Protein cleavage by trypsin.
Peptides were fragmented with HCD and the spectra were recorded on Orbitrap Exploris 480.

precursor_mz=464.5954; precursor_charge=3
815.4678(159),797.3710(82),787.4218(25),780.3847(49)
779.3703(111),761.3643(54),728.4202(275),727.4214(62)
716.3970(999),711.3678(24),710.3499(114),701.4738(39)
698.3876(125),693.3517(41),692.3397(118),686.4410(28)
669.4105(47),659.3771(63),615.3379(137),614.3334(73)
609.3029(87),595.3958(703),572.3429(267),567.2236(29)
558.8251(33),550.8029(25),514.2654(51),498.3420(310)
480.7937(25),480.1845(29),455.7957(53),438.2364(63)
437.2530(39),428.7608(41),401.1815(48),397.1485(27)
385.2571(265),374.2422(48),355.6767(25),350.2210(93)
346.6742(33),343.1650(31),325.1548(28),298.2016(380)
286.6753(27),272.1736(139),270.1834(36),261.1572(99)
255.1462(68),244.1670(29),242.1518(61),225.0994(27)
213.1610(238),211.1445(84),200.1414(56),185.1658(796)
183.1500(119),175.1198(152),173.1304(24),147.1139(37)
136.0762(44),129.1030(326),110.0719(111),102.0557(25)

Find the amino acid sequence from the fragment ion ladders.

At charge 3+, a precursor m/z of 464.5954 gives a neutral mass of 1390.764 Da.

y series, read from the C-terminus, starting from water plus a proton (19.018):
y1 175.1198: +156.1020 = R
y2 272.1736: +97.0538 = P
y3 385.2571: +113.0835 = L/I
y4 498.3420: +113.0849 = L/I
y5 595.3958: +97.0538 = P
Delta (MH+ - last y): 796.38 = an open gap

b-ion ladder, read starting at the N-terminus, from a single proton (1.007):
b2 213.1610: +212.1537 = perhaps L/I + V (order unknown)
b3 350.2210: +137.0600 = H
b4 437.2530: +87.0320 = S
b6 609.3029: +172.0499 = perhaps D + G (order unknown)
b7 710.3499: +101.0470 = T

Joining the ladders at b 710.3499 and y 595.3958: 87.03 = S

Reading, N- to C-terminus: <gap 212.1537>HS<gap 172.0499>TSPLLPR (unresolved stretches are given as masses). Each L may be isoleucine.

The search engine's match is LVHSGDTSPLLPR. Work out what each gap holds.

The gap of 212.1537 is LV, calculated 212.152.
The gap of 172.0499 is GD, calculated 172.048.
Total: 1390.757 Da calculated, 1390.764 Da from the precursor.

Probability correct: 0.99
Peak assignments: 110.0719 (Imm-H); 175.1198 (y1+); 183.1500 (internal PL-CO); 185.1658 (a2+); 211.1445 (internal PL); 213.1610 (b2+); 225.0994 (internal HS); 255.1462 (y2-NH3+); 272.1736 (y2+); 298.2016 (y5++); 346.6742 (b7-H2O++); 350.2210 (b3+); 355.6767 (b7++); 385.2571 (y3+); 397.1485 (internal HSGD); 437.2530 (b4+); 498.3420 (y4+); 595.3958 (y5+); 609.3029 (b6+); 692.3397 (b7-H2O+); 710.3499 (b7+); 779.3703 (b8-H2O+)